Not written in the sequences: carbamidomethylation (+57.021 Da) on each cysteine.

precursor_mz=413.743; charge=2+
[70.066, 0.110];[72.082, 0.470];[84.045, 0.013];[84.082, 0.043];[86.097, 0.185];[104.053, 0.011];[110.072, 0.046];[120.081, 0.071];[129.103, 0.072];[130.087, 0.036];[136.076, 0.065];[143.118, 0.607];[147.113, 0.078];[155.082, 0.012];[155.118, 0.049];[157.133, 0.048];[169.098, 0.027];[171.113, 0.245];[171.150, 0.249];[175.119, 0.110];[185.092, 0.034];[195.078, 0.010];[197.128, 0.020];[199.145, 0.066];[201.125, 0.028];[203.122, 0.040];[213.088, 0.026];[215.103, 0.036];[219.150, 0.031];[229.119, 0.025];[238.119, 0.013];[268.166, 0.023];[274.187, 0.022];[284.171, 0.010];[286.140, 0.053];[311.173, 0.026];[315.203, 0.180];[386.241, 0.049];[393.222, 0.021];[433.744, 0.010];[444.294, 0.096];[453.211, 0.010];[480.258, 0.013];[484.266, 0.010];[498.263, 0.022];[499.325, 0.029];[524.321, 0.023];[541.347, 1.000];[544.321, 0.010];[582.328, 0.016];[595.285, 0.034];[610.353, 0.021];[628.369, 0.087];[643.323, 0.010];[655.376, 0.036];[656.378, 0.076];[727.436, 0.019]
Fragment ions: immonium P = 70.066; immonium V = 72.082; immonium L/I = 86.097; a2 = 143.118; int(PG) = 155.082; b2 = 171.113; y1 = 175.119; int(DP-CO) = 185.092; int(DP) = 213.088; int(VD) = 215.103; int(PGL) = 268.166; y2 = 274.187; b3 = 286.140; y4 = 444.294; y5-NH3 = 524.321; y5 = 541.347; y6 = 656.378
ID: AVDPGLVR (confidence 0.98)
Modified residues: none
Molecular formula: C36H63N11O11
Bond coverage: 5 of 7
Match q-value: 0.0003
Protein match: Band 7 domain-containing protein (SMACR_08263, A0A8S8ZQP6)
Order taken from the database: A1-V2, G5-L6

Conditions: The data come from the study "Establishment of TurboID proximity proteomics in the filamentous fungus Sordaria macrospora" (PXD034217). Source species: Sordaria macrospora. Experimental condition: material: mycelium; medium: Sordaria Westergaard's medium with 50 nM biotin and 40 mg/L arginine; time: 4 days growth; treatment: biotin boost 10 µM, 30 min; extract: biotin affinity purification (Strep-Tactin). The sample was digested using trypsin. Instrument: Q Exactive HF. Charge deconvolution was applied to those fragments whose charge was readable.